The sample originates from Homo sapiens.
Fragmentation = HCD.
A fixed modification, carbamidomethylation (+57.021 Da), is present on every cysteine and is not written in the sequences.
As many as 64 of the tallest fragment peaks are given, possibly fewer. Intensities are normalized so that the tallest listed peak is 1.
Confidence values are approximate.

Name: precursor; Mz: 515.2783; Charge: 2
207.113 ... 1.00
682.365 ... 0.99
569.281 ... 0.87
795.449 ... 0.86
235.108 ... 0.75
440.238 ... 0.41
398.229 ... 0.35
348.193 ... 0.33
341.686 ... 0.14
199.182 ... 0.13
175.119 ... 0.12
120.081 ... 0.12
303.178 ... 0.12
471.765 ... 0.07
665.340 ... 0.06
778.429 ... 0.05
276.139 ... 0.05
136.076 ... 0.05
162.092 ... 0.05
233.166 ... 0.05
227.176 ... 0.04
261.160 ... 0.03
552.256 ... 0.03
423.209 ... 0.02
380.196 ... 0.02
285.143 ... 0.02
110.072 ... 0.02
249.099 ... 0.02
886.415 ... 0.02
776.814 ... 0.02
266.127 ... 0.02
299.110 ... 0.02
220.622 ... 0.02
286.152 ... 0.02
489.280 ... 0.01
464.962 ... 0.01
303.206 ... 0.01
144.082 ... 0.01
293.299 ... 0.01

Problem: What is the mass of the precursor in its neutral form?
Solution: 1028.542 Da, where the mass equals 2 times (m/z − 1.00728).

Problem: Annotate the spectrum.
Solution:
175.119 → y1
303.178 → y2
440.238 → y3
569.281 → y4
285.143 → y4++
682.365 → y5
341.686 → y5++
795.449 → y6
398.229 → y6++
471.765 → y7++
235.108 → b2
348.193 → b3
286.152 → y2-NH3
423.209 → y3-NH3
552.256 → y4-NH3
276.139 → y4-H2O++
665.340 → y5-NH3
778.429 → y6-NH3
207.113 → a2
199.182 → int. LI-CO
227.176 → int. LI
233.166 → int. FL-CO
261.160 → int. FL
266.127 → int. HQ
380.196 → int. IEH
110.072 → immonium H
120.081 → immonium F

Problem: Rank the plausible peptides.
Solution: SFLIEHQR (prob. 99%)

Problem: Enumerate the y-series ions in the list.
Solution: y1, y2, y3, y4, y5, y6 and y7.

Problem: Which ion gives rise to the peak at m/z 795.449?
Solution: Ion: y6. m/z: 795.449. Corresponds to the last 6 residues (LIEHQR), charge 1+.

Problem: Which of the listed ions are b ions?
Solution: b2 and b3.